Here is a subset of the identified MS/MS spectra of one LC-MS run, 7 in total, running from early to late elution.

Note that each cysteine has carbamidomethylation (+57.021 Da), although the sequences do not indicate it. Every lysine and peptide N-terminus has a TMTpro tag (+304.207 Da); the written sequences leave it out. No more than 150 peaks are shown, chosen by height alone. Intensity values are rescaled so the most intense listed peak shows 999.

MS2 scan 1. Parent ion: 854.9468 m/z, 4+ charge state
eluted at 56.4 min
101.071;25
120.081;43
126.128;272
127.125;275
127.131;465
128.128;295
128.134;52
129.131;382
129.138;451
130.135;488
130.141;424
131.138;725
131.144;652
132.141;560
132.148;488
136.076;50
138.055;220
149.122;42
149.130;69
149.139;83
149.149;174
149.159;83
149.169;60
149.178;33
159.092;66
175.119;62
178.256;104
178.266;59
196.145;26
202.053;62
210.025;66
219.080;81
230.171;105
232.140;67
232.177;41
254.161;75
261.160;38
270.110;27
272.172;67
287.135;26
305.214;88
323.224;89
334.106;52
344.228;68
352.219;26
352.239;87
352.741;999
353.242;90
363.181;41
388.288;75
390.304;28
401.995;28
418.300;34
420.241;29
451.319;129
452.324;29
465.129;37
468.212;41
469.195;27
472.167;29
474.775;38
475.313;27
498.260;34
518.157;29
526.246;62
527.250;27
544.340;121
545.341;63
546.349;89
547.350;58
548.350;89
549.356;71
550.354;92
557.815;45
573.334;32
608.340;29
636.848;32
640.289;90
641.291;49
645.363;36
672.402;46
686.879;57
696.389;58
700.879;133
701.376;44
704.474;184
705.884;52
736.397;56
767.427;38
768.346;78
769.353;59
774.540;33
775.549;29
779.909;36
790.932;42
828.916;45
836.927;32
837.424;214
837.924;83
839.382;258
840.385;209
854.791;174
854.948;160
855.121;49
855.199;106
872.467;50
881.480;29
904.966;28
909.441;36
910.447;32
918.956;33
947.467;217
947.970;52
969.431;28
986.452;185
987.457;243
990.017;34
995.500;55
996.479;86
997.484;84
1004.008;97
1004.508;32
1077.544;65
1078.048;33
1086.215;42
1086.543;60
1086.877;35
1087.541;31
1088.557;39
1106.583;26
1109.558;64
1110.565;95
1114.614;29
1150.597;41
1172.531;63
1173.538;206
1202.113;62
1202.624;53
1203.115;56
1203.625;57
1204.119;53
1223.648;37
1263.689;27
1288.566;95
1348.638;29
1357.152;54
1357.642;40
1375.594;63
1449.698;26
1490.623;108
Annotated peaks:
101.071: immonium Q
120.081: immonium F
126.128: tag reporter
127.125: tag reporter
127.131: tag reporter
128.128: tag reporter
128.134: tag reporter
129.131: tag reporter
129.138: tag reporter
130.135: tag reporter
130.141: tag reporter
131.138: tag reporter
131.144: tag reporter
132.141: tag reporter
132.148: tag reporter
136.076: immonium Y
287.135: int. QTG
305.214: intact tag
344.228: y3-NH3++
352.741: y3++
353.242: y3++ M+1
451.319: y1
452.324: y1 M+1
474.775: y5++
527.250: int. PEAQT
557.815: b7++
573.334: b2-NH3
608.340: b8++
636.848: b9++
672.402: b3-NH3
700.879: b10++
701.376: b10++ M+1
704.474: y3
705.884: y9++
736.397: b11++
779.909: b12++
790.932: y11++
828.916: b13-NH3++
837.424: b13++
837.924: b13++ M+1
854.948: parent++++
855.199: parent++++ M+1
872.467: y12++
918.956: b14++
947.467: b15++
947.970: b15++ M+1
995.500: b16-NH3++
1004.008: b16++
1004.508: b16++ M+1
1077.544: b17++
1078.048: b17++ M+1
1114.614: b7
1150.597: y7
1263.689: y8
1348.638: b22-NH3++
1357.152: b22++
Ranked matches:
1. ERVPEAQTGQASDYGLFLSDEDPRK (prob. 0.99)
Elemental formula: C136[13C]14H236N36[15N]4O50; Protein: Talin-2 (Tln2, Q71LX4); Residues the ladder does not order: E1-Q7, S19-D20, E21-D22, P23-R24

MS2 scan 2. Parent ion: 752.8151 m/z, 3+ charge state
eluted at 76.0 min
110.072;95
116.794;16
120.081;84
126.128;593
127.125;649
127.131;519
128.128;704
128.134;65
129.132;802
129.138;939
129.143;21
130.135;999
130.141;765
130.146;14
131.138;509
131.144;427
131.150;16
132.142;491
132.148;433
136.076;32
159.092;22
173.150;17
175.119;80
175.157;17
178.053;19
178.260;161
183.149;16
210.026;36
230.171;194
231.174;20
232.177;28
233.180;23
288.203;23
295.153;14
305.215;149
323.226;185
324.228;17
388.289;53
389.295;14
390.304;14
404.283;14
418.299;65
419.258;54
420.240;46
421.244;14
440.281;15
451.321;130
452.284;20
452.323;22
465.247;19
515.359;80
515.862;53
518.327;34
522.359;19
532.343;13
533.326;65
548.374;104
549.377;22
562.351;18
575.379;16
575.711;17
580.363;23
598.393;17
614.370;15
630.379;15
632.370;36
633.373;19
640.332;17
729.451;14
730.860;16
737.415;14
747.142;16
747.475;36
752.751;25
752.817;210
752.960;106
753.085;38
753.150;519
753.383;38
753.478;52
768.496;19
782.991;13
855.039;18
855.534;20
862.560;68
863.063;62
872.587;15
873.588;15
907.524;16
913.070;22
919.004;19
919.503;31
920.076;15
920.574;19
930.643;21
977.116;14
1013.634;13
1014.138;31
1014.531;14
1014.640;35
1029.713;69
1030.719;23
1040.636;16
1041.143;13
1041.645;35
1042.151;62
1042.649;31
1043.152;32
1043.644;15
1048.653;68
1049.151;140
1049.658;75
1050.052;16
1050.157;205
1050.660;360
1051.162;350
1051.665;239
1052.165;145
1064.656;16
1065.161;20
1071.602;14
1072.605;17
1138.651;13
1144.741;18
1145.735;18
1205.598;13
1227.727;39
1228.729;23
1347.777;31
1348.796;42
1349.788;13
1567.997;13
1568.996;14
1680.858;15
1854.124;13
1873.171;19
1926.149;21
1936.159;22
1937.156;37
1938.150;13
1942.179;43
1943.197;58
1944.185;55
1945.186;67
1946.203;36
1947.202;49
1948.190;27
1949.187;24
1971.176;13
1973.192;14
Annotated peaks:
120.081: immonium F
126.128: tag reporter
127.125: tag reporter
127.131: tag reporter
128.128: tag reporter
128.134: tag reporter
129.132: tag reporter
129.138: tag reporter
129.143: tag reporter
130.135: tag reporter
130.141: tag reporter
130.146: tag reporter
131.138: tag reporter
131.144: tag reporter
131.150: tag reporter
132.142: tag reporter
132.148: tag reporter
305.215: intact tag
390.304: a1
418.299: b1
451.321: y1
452.323: y1 M+1
515.359: y6++
515.862: y6++ M+1
533.326: b2
548.374: y2
549.377: y2 M+1
575.379: y9+++
575.711: y9+++ M+1
614.370: b5++
747.142: parent-NH3+++
747.475: parent-NH3+++ M+1
752.817: parent+++
753.150: parent+++ M+1
753.478: parent+++ M+2
855.039: b9++
855.534: b9++ M+1
862.560: y9++
863.063: y9++ M+1
920.076: y10++
920.574: y10++ M+1
930.643: y5
1029.713: y6
1030.719: y6 M+1
1144.741: y7
1227.727: b5
1228.729: b5 M+1
Ranked matches:
1. LDFKDVLLRPK (prob. 0.99)
Elemental formula: C87[13C]21H181N19[15N]6O25; Residues the ladder does not order: F3-K4, L7-R9

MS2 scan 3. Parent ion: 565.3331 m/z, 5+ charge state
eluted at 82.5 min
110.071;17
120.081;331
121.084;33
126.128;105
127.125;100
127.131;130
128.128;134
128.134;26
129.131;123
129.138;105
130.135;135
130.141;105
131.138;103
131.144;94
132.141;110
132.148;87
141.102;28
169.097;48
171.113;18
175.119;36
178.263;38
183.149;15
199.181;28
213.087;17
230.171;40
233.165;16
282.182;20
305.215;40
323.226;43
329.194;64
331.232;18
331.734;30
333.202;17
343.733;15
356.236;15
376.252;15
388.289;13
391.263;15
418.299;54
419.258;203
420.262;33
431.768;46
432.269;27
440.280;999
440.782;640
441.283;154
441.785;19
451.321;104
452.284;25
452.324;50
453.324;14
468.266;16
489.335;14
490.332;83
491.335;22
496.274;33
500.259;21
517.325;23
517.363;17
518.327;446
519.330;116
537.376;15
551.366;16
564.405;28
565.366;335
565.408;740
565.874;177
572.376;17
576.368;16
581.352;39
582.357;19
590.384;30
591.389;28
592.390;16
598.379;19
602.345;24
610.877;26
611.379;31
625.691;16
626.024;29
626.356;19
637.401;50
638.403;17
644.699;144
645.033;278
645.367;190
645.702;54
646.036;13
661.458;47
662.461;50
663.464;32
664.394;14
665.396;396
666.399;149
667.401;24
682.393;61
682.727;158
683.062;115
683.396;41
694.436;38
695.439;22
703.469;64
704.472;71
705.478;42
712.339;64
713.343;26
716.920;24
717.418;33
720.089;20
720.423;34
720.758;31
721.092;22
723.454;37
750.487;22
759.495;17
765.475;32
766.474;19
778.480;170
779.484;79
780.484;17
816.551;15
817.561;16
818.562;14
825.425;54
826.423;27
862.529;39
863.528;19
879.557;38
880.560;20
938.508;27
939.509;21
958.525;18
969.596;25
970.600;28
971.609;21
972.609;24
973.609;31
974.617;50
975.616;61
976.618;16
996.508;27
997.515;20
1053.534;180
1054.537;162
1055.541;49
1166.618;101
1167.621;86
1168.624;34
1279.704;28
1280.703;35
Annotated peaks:
120.081: immonium F
121.084: immonium F M+1
126.128: tag reporter
127.125: tag reporter
127.131: tag reporter
128.128: tag reporter
128.134: tag reporter
129.131: tag reporter
129.138: tag reporter
130.135: tag reporter
130.141: tag reporter
131.138: tag reporter
131.144: tag reporter
132.141: tag reporter
132.148: tag reporter
141.102: int. PA-CO
169.097: int. PA
171.113: int. IG
175.119: y1
213.087: int. PD
282.182: int. PAI
305.215: intact tag
329.194: y3
356.236: y6++
391.263: a1
419.258: b1
420.262: b1 M+1
431.768: y8-NH3++
432.269: y8-NH3++ M+1
440.280: y8++
440.782: y8++ M+1
441.283: y8++ M+2
441.785: y8++ M+3
468.266: y4-NH3
490.332: a2
491.335: a2 M+1
518.327: b2
519.330: b2 M+1
551.366: int. PAILR
581.352: y5-NH3
582.357: y5-NH3 M+1
598.379: y5
610.877: y11++
611.379: y11++ M+1
625.691: y17+++
626.024: y17+++ M+1
626.356: y17+++ M+2
637.401: a3
638.403: a3 M+1
644.699: y18+++
645.033: y18+++ M+1
645.367: y18+++ M+2
645.702: y18+++ M+3
665.396: b3
666.399: b3 M+1
667.401: b3 M+2
682.393: y19+++
694.436: y6-NH3
695.439: y6-NH3 M+1
716.920: y13++
717.418: y13++ M+1
720.089: y20+++
720.423: y20+++ M+1
720.758: y20+++ M+2
721.092: y20+++ M+3
750.487: a4
765.475: y7-NH3
766.474: y7-NH3 M+1
778.480: b4
779.484: b4 M+1
780.484: b4 M+2
862.529: y8-NH3
863.528: y8-NH3 M+1
879.557: y8
880.560: y8 M+1
Ranked matches:
1. NVFIIGATNRPDIIDPAILRPGR (prob. 0.99)
Elemental formula: C121[13C]7H213N35[15N]2O34; Protein: Transitional endoplasmic reticulum ATPase (Vcp, Q01853); Residues the ladder does not order: A7-R10, P11-D12, I13-D15, P16-A17, L19-R20, P21-G22
Further peaks fit a co-eluting peptide: ALTLIAGSPLK, charge 3, m/z 564.70; its peaks: y1 451.321, b2 489.335, y2 564.405, b3 590.384, y3 661.458, b4 703.469, b5 816.551

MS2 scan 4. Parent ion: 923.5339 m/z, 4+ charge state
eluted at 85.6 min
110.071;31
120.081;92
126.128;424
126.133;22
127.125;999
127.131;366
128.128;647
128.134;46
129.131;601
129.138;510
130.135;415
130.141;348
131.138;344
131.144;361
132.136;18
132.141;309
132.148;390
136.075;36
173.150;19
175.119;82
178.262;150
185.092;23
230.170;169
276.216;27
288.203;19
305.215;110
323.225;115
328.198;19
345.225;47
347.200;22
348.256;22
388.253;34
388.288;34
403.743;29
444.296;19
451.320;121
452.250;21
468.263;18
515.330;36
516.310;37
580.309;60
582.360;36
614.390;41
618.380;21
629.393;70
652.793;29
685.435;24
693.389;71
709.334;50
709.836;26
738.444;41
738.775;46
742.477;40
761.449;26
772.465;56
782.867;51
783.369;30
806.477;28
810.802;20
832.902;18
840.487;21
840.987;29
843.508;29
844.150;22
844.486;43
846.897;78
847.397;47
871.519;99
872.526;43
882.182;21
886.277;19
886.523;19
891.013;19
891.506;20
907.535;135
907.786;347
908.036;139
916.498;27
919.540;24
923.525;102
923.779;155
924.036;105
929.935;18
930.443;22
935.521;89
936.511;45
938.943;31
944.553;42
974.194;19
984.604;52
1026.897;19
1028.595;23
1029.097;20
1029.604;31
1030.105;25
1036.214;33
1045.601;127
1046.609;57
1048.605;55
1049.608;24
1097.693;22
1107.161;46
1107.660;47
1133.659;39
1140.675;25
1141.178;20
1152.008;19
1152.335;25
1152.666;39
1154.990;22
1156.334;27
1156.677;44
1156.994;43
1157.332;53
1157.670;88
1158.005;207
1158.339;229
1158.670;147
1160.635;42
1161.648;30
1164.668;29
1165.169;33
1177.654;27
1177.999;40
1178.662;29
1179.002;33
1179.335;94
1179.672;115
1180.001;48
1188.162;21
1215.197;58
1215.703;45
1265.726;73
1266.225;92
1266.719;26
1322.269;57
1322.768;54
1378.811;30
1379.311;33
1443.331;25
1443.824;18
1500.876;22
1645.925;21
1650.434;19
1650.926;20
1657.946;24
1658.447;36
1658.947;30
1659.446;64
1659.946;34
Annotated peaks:
126.128: tag reporter
126.133: tag reporter
127.125: tag reporter
127.131: tag reporter
128.128: tag reporter
128.134: tag reporter
129.131: tag reporter
129.138: tag reporter
130.135: tag reporter
130.141: tag reporter
131.138: tag reporter
131.144: tag reporter
132.136: tag reporter
132.141: tag reporter
132.148: tag reporter
175.119: y1
288.203: y2
305.215: intact tag
328.198: y3-NH3
345.225: y3
444.296: y4
452.250: b1
515.330: y5
516.310: b2-CH4SO
580.309: b2
629.393: b3-CH4SO
685.435: y7
693.389: b3
738.444: y16+++
738.775: y16+++ M+1
742.477: b4-CH4SO
772.465: y8
806.477: b4
840.487: y14++
840.987: y14++ M+1
843.508: y9
844.150: y19+++
844.486: y19+++ M+1
871.519: b5-CH4SO
872.526: b5-CH4SO M+1
891.013: y15++
907.535: parent-CH4SO++++
907.786: parent-CH4SO++++ M+1
908.036: parent-CH4SO++++ M+2
919.540: y21+++
935.521: b5
944.553: y10
984.604: b6-CH4SO
1045.601: y11
1046.609: y11 M+1
1048.605: b6
1049.608: b6 M+1
1097.693: b7-CH4SO
1107.161: y16++
1107.660: y16++ M+1
1160.635: y12
1161.648: y12 M+1
1164.668: y17++
1165.169: y17++ M+1
1215.197: y18++
1215.703: y18++ M+1
1265.726: y19++
1266.225: y19++ M+1
1266.719: y19++ M+2
1322.269: y20++
1322.768: y20++ M+1
1378.811: y21++
1379.311: y21++ M+1
1443.331: y22++
1443.824: y22++ M+1
Ranked matches:
1. M[Oxidation]QLLEIITTDKTSKDTTASAVAVGLR (prob. 0.99)
Elemental formula: C142[13C]21H283N35[15N]6O51S; Protein: Trifunctional enzyme subunit alpha, mitochondrial (Hadha, Q8BMS1); Residues the ladder does not order: S13-K14, A20-V21

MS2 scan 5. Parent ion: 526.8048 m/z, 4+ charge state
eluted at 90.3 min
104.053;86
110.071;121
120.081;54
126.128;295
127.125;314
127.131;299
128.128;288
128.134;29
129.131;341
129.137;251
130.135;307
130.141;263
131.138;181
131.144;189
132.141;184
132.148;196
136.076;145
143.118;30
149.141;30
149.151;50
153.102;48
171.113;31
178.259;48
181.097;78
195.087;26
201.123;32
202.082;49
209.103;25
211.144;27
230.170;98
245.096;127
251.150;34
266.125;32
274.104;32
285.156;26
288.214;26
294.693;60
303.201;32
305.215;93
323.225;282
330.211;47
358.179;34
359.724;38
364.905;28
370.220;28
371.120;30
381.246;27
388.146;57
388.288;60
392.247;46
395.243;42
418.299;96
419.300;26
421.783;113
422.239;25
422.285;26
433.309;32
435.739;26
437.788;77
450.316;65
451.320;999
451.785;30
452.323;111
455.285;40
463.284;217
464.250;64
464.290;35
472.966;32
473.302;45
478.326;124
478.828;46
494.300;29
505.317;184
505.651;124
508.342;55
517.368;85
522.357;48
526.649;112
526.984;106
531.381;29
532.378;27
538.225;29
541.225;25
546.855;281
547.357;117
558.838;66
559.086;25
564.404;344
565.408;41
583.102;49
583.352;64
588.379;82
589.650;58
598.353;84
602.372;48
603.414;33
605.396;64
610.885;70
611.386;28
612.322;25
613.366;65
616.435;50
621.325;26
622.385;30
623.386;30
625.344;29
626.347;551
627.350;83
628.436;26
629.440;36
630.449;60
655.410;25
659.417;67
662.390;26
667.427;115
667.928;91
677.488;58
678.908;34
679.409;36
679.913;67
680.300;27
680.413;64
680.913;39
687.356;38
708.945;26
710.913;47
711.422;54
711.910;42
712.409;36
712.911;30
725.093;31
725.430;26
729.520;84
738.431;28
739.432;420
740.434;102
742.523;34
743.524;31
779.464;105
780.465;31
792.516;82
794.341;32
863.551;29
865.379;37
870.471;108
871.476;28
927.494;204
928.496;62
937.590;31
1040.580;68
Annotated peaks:
104.053: immonium M
126.128: tag reporter
127.125: tag reporter
127.131: tag reporter
128.128: tag reporter
128.134: tag reporter
129.131: tag reporter
129.137: tag reporter
130.135: tag reporter
130.141: tag reporter
131.138: tag reporter
131.144: tag reporter
132.141: tag reporter
132.148: tag reporter
136.076: immonium Y
143.118: int. GL-CO
171.113: int. GL
202.082: int. NS
274.104: int. SAD
285.156: int. GLN
305.215: intact tag
388.146: int. NSAD
392.247: b1
433.309: y1-H2O
451.320: y1
452.323: y1 M+1
463.284: b2
464.290: b2 M+1
564.404: y2
565.408: y2 M+1
598.353: a3
626.347: b3
627.350: b3 M+1
677.488: y3
739.432: b4
740.434: b4 M+1
792.516: y4
863.551: y5
870.471: b5
871.476: b5 M+1
927.494: b6
928.496: b6 M+1
1040.580: b7
Ranked matches:
1. SAYLMGLNSADLLK (prob. 0.99)
Elemental formula: C82[13C]14H160N18[15N]4O27S; Residues the ladder does not order: N8-S9

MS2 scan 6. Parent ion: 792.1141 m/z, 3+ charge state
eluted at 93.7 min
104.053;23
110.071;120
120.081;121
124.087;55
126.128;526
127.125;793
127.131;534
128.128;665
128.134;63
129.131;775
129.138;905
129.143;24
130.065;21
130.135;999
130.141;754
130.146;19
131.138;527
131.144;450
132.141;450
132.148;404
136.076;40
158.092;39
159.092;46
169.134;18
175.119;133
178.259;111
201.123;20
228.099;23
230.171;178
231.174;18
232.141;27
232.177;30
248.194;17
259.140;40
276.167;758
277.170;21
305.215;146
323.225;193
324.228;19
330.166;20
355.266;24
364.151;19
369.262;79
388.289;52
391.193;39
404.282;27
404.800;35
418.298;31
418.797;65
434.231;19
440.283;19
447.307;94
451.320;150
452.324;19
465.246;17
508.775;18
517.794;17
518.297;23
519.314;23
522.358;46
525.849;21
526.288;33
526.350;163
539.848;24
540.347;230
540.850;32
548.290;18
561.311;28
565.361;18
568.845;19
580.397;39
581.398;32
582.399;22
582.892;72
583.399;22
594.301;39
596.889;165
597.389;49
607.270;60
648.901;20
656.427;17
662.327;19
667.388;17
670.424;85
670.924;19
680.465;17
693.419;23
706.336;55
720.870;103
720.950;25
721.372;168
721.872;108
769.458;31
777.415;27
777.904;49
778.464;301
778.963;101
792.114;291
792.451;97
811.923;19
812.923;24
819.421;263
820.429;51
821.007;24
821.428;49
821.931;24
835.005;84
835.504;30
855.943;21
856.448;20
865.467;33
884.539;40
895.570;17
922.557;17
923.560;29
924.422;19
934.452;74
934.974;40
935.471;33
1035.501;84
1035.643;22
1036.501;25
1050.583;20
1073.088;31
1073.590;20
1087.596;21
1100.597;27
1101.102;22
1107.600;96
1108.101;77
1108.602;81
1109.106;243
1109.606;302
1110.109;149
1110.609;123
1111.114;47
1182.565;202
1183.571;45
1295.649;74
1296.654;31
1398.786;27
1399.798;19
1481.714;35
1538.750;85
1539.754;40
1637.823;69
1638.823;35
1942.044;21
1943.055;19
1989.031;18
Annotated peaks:
120.081: immonium F
126.128: tag reporter
127.125: tag reporter
127.131: tag reporter
128.128: tag reporter
128.134: tag reporter
129.131: tag reporter
129.138: tag reporter
129.143: tag reporter
130.135: tag reporter
130.141: tag reporter
130.146: tag reporter
131.138: tag reporter
131.144: tag reporter
132.141: tag reporter
132.148: tag reporter
158.092: y1-NH3
159.092: immonium W
175.119: y1
259.140: y2-NH3
276.167: y2
277.170: y2 M+1
305.215: intact tag
330.166: int. TDL
364.151: int. FTD
369.262: b1++
391.193: y3
418.797: b2++
447.307: b3++
540.347: b4++
540.850: b4++ M+1
548.290: int. WIFT
596.889: b5++
597.389: b5++ M+1
607.270: y5
670.424: b6++
670.924: b6++ M+1
706.336: y6
720.950: b7++
769.458: b8-H2O++
778.464: b8++
778.963: b8++ M+1
792.114: parent+++
792.451: parent+++ M+1
819.421: y7
820.429: y7 M+1
821.428: y7 M+2
835.005: b9++
835.504: b9++ M+1
884.539: b10++
934.452: y8
1035.501: y9
1036.501: y9 M+1
1182.565: y10
1183.571: y10 M+1
1295.649: y11
1296.654: y11 M+1
1538.750: y13
1539.754: y13 M+1
1637.823: y14
1638.823: y14 M+1
Ranked matches:
1. KVGWIFTDLVSEDTR (prob. 0.99)
Elemental formula: C96[13C]14H174N22[15N]4O31; Protein: Nuclear protein localization protein 4 homolog (Nploc4, P60670); Residues the ladder does not order: S11-E12

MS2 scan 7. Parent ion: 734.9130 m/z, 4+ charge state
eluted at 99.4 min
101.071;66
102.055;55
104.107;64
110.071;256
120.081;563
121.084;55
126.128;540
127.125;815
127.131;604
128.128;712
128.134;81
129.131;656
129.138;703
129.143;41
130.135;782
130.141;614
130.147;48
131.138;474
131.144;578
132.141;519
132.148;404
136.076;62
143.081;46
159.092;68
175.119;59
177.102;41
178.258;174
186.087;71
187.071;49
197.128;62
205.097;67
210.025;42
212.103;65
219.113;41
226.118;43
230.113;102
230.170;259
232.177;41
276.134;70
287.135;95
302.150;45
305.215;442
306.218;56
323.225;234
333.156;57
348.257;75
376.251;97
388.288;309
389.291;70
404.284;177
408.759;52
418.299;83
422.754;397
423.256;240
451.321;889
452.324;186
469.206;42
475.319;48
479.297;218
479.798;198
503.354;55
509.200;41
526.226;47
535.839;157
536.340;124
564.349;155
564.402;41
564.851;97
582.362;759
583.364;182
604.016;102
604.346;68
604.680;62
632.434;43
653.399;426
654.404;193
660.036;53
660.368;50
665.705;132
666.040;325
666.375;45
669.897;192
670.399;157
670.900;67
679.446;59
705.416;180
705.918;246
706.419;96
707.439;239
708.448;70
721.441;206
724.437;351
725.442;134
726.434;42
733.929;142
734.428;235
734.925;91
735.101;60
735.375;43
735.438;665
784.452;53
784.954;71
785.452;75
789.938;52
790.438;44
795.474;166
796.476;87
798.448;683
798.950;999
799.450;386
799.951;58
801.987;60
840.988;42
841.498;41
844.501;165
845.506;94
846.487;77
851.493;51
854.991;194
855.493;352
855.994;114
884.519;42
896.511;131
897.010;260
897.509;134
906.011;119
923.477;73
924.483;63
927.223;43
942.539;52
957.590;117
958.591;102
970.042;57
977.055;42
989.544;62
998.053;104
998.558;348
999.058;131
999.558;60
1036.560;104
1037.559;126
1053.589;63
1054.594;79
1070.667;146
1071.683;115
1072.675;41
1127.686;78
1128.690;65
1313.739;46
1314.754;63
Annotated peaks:
101.071: immonium Q
102.055: immonium E
110.071: immonium H
120.081: immonium F
121.084: immonium F M+1
126.128: tag reporter
127.125: tag reporter
127.131: tag reporter
128.128: tag reporter
128.134: tag reporter
129.131: tag reporter
129.138: tag reporter
129.143: tag reporter
130.135: tag reporter
130.141: tag reporter
130.147: tag reporter
131.138: tag reporter
131.144: tag reporter
132.141: tag reporter
132.148: tag reporter
143.081: int. AA
177.102: int. GF-CO
186.087: int. NA
187.071: int. GE
205.097: int. GF
212.103: int. PN
219.113: int. FA
230.113: int. TQ
276.134: int. GFA
287.135: int. TQG
305.215: intact tag
306.218: intact tag M+1
333.156: int. QGF
404.284: b1
422.754: b5++
423.256: b5++ M+1
451.321: y1
452.324: y1 M+1
469.206: int. PNAGE
479.297: b6++
479.798: b6++ M+1
503.354: b2
535.839: b7++
536.340: b7++ M+1
564.349: b8++
564.851: b8++ M+1
582.362: y2
583.364: y2 M+1
653.399: y3
654.404: y3 M+1
669.897: b10++
670.399: b10++ M+1
670.900: b10++ M+2
679.446: a4
705.416: b11++
705.918: b11++ M+1
706.419: b11++ M+2
707.439: b4
708.448: b4 M+1
724.437: y4
725.442: y4 M+1
789.938: b13-NH3++
790.438: b13-NH3++ M+1
795.474: y5
796.476: y5 M+1
798.448: b13++
798.950: b13++ M+1
799.450: b13++ M+2
799.951: b13++ M+3
844.501: b5
845.506: b5 M+1
854.991: b14++
855.493: b14++ M+1
855.994: b14++ M+2
896.511: b15-H2O++
897.010: b15-H2O++ M+1
897.509: b15-H2O++ M+2
942.539: y6
957.590: b6
958.591: b6 M+1
989.544: b17-NH3++
998.053: b17++
1070.667: b7
1127.686: b8
1128.690: b8 M+1
Ranked matches:
1. VVGFHLLGPNAGEITQGFAAAMK (prob. 0.99)
Elemental formula: C122[13C]14H216N30[15N]4O35S; Protein: Thioredoxin reductase 3 (Txnrd3, Q99MD6); Residues the ladder does not order: G3-F4, P9-N10, G12-E13, T15-G17

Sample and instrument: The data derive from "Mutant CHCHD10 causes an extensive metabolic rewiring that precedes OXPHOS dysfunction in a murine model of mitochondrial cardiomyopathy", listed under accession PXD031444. The sample was obtained from Mus musculus. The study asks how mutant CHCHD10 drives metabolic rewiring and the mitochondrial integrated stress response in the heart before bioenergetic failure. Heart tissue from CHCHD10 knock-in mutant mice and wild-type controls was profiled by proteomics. Enzyme used for proteolysis: trypsin. The instrument was Orbitrap Fusion Lumos, and the fragmentation method was HCD.